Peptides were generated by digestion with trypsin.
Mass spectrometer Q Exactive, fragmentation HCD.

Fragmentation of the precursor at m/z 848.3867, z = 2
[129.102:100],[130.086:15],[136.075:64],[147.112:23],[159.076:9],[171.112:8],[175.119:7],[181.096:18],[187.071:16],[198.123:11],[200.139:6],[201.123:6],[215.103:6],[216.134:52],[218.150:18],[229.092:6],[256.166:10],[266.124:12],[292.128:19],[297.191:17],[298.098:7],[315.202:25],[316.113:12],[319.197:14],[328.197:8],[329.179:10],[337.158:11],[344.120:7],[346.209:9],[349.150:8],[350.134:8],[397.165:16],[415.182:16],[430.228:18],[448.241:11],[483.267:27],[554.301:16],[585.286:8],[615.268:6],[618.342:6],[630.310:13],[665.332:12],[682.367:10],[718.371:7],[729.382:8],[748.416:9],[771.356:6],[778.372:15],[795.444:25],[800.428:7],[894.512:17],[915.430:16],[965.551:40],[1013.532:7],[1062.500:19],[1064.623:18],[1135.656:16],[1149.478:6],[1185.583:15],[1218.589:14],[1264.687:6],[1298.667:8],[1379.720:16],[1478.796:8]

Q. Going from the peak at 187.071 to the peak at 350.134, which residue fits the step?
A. Observed difference: 163.063. Matching residue: tyrosine (Y). Residue mass: 163.063.

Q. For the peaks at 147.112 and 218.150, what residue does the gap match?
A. The spacing comes out at 71.038. That corresponds to alanine (A), residue mass 71.037.

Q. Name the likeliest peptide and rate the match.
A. GEYQGVFHC(cam)AVETAK
Confidence: 90%

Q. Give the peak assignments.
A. 129.102 is y1-H2O | 136.075 is imm. Y | 147.112 is y1 | 1062.500 is y9 | 430.228 is y4-H2O | 218.150 is y2 | 187.071 is b2 | 915.430 is y8 | 130.086 is y1-NH3 | 778.372 is y7 | 319.197 is y3 | 1218.589 is y11 | 448.241 is y4 | 159.076 is a2 | 350.134 is b3 | 349.150 is internal-YQG | 1149.478 is b10 | 618.342 is y6 | 201.123 is y2-NH3 | 200.139 is y2-H2O
Probably mixed in: SKVDEAVAVLQAHQAK, 2+, precursor 847.46. Ions: 216.134 is b2 | 315.202 is b3 | 346.209 is y3 | 483.267 is y4 | 554.301 is y5 | 630.310 is b6 | 795.444 is y7 | 894.512 is y8 | 965.551 is y9 | 1064.623 is y10 | 1135.656 is y11 | 1379.720 is y13 | 1478.796 is y14